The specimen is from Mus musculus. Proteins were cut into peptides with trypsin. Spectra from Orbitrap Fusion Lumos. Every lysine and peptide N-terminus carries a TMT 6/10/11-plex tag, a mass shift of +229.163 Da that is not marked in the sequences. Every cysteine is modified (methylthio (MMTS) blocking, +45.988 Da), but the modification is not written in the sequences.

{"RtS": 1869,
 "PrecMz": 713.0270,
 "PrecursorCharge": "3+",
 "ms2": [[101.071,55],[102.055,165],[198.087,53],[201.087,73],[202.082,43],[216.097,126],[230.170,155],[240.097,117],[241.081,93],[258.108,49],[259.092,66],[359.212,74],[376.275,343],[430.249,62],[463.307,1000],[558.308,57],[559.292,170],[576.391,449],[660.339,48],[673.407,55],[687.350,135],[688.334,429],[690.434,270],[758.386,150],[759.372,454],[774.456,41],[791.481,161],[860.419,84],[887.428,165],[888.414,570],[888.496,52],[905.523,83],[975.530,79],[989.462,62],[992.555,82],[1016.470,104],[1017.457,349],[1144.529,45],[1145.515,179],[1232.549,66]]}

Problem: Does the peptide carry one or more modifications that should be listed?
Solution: Yes. Present: deamidation on Q1.

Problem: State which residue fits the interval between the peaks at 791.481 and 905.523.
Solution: The gap equals 114.042 and corresponds to asparagine (N), which has a residue mass of 114.043.

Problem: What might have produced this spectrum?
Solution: Q[+0.9840]AEEAEEQSNTNLSK [very strong, 99%]

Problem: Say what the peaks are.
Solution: y1 = 376.275, y2 = 463.307, y3 = 576.391, y4 = 690.434, y5 = 791.481, y6 = 905.523, y7 = 992.555, b1 = 359.212, b2 = 430.249, b3 = 559.292, b4 = 688.334, b5 = 759.372, b6 = 888.414, b7 = 1017.457, b8 = 1145.515, b9 = 1232.549, y4-NH3 = 673.407, y5-NH3 = 774.456, y6-NH3 = 888.496, y7-NH3 = 975.530, a4 = 660.339, a6 = 860.419, a7 = 989.462, int(QS-H2O) = 198.087, int(AE) = 201.087, int(SN) = 202.082, int(QS) = 216.097, int(EQ-H2O) = 240.097, int(EE-H2O) = 241.081, int(EQ) = 258.108, int(EE) = 259.092, immonium Q = 101.071, immonium E = 102.055, cleaved tag = 230.170